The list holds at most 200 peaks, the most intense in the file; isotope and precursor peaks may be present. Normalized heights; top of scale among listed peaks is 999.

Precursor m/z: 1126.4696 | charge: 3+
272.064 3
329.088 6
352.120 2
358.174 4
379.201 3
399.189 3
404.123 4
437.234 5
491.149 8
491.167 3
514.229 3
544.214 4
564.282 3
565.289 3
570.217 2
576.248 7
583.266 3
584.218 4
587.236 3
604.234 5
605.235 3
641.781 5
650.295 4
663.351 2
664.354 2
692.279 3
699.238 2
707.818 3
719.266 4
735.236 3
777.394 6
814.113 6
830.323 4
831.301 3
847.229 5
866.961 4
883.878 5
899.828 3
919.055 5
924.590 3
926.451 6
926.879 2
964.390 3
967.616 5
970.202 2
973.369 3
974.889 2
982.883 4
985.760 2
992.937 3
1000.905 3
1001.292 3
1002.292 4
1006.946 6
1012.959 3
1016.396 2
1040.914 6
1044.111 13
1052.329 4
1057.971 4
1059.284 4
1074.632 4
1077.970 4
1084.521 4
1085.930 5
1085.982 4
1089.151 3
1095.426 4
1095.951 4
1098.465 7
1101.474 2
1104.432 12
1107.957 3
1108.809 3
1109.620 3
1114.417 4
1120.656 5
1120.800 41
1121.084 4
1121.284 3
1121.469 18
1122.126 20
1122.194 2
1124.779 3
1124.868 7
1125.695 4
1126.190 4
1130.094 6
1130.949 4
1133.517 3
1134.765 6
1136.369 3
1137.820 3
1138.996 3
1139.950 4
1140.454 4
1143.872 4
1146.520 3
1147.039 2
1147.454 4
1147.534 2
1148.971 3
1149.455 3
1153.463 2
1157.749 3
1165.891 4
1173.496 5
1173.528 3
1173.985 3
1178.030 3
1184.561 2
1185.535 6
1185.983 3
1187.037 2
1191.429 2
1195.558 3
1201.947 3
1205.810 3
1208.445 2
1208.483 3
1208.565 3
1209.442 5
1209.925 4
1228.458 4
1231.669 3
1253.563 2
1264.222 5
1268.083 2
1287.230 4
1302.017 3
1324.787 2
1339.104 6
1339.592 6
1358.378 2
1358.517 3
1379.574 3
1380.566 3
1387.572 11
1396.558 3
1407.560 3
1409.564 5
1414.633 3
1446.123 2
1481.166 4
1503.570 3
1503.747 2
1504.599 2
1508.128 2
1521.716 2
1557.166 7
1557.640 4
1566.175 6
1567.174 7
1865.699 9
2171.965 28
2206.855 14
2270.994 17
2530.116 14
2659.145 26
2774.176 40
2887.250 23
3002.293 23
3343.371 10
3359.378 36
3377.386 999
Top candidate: SC[Carbamidomethyl]QDIDEC[Carbamidomethyl]VTGTHTC[Carbamidomethyl]TVNQSC[Carbamidomethyl]FNVQGGFR, 90%
Matched intensity: 70%
Backbone bonds with an ion: 19 of 28
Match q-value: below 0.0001
Protein match: Fibulin-1 (fbln1, A0A8D0D4E3)
Position in protein: 505-533
Observed mass: 3376.387 Da
Order taken from the database: S1-C2, G11-H13, T14-T16, C21-F22, Q25-G26, G27-R29
Labelled peaks:
| m/z | ion |
|---|---|
| 379.201 | y3+ |
| 564.282 | y5+ |
| 663.351 | y6+ |
| 777.394 | y7+ |
| 650.295 | y11++ |
| 2270.994 | y20+ |
| 1185.535 | y21++ |
| 2530.116 | y22+ |
| 2659.145 | y23+ |
| 2774.176 | y24+ |
| 1387.572 | y24++ |
| 2887.250 | y25+ |
| 3002.293 | y26+ |
| 1044.111 | y27+++ |
| 491.149 | b4+ |
| 604.234 | b5+ |
| 719.266 | b6+ |
| 1208.445 | b10+ |
| 1503.570 | b13+ |
| 1865.699 | b16+ |
| 982.883 | b17++ |
| 2206.855 | b19+ |
| 1147.454 | b20++ |
| 1407.560 | b24++ |
| 641.781 | y11-NH3++ |
| 1557.166 | y27-NH3++ |
| 1191.429 | b10-NH3+ |
| 1095.426 | b19-NH3++ |
| 576.248 | a5+ |
| 1120.800 | p-NH3+++ |
| 3377.386 | p+ |
| 605.235 | b5+ iso1 |

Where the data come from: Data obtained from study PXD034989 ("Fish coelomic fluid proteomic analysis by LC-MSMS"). Cleavage enzyme: trypsin. The measurements were made on timsTOF Pro.